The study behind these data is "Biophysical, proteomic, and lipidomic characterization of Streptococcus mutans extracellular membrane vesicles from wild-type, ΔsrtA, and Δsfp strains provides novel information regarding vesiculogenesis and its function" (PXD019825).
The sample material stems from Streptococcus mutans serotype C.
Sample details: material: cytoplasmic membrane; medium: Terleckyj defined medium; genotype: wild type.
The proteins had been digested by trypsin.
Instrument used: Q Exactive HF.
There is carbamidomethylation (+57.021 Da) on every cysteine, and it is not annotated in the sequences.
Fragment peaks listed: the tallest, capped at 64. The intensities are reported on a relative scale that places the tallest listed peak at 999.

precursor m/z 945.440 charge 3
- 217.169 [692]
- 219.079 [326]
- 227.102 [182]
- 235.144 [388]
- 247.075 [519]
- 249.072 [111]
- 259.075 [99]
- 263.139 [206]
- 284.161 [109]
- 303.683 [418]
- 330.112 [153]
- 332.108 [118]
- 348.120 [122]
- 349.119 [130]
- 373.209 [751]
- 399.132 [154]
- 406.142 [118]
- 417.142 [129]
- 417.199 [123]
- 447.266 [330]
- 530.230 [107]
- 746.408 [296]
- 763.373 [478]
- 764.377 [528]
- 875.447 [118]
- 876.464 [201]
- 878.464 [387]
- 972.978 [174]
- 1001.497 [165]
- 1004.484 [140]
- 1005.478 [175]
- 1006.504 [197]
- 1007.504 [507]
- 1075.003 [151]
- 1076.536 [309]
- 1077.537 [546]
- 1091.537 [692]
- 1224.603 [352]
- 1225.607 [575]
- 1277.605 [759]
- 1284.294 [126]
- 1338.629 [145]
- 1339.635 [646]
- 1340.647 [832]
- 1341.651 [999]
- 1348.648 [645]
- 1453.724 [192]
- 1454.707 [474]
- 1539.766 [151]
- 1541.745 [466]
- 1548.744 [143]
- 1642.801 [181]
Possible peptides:
1. VYEM[Oxidation]FM[Oxidation]GPLDASIAWSEEGLEGSRK | 0.99
Modifications: oxidation on M4 and oxidation on M6; Elemental formula: C124H188N30O42S2; Share of listed intensity explained: 26%; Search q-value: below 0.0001; Species: Streptococcus mutans; Order not shown by the fragments: V1-Y2, E3-F5, P8-A11, S12-I13, G19-E21, G22-K25
Interpreted peaks: 235.144 a2, 263.139 b2, 447.266 y4, 746.408 y7, 875.447 y8, 972.978 y18++, 1001.497 y19++, 1004.484 y9, 1005.478 y9 M+1, 1075.003 y20++, 1091.537 y10, 1277.605 y11, 1348.648 y12, 1548.744 y14